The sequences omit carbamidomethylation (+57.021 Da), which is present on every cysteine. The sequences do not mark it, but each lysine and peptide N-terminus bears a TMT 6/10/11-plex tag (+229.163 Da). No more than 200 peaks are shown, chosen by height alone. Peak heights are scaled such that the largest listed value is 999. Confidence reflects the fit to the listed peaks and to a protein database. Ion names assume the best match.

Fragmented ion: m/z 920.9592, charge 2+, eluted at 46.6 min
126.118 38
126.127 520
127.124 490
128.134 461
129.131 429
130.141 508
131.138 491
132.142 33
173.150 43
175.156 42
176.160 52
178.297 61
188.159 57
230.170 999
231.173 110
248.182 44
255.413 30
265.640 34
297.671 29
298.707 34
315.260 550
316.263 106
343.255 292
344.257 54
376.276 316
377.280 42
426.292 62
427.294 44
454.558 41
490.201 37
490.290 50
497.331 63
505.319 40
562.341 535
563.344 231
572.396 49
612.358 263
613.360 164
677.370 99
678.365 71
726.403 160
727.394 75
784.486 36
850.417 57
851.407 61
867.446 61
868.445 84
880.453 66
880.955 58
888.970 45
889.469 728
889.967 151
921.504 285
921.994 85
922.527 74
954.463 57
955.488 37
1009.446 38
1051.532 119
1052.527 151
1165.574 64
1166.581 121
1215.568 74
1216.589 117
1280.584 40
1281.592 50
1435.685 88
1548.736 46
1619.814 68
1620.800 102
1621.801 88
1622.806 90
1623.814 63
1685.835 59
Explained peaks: 376.276 (y1 +K); 505.319 (y2 +E); 562.341 (y3 +G); 677.370 (y4 +D); 867.446 (y5 +W[Trp->Kynurenin]); 954.463 (y6 +S); 1051.532 (y7 +P); 1165.574 (y8 +N); 1280.584 (y9 +D); 343.255 (b1 +I); 490.290 (b2 +M[Oxidation]); 850.417 (y5-NH3); 426.292 (b2-CH4SO); 497.331 (b3-CH4SO); 612.358 (b4-CH4SO); 726.403 (b5-CH4SO); 315.260 (a1); 230.170 (cleaved tag); 126.118 (reporter ion); 126.127 (reporter ion); 127.124 (reporter ion); 128.134 (reporter ion); 129.131 (reporter ion); 130.141 (reporter ion); 131.138 (reporter ion); 132.142 (reporter ion iso1); 231.173 (cleaved tag iso1); 316.263 (a1 iso1); 344.257 (b1 iso1); 377.280 (y1 iso1); 563.344 (y3 iso1); 613.360 (b4-CH4SO iso1); 1052.527 (y7 iso1); 1281.592 (y9 iso1)
Peptide matches:
#1 IM[Oxidation]ADNPSW[Trp->Kynurenin]DGEK | 0.90
Modifications: oxidation on M2 and oxidation to kynurenine on W8 | Calculated mass: 1839.9079 Da | Matched intensity: 69% | Bond coverage: 11 of 11 | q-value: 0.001 | Order not fixed by the main ion series: none

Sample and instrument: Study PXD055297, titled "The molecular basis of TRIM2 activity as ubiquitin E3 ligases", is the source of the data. Species listed for the study: Homo sapiens and Mus musculus. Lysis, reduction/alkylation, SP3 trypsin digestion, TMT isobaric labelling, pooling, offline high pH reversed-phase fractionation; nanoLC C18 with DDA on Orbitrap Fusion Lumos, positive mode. Protease for the digest: trypsin. Fragmentation by HCD.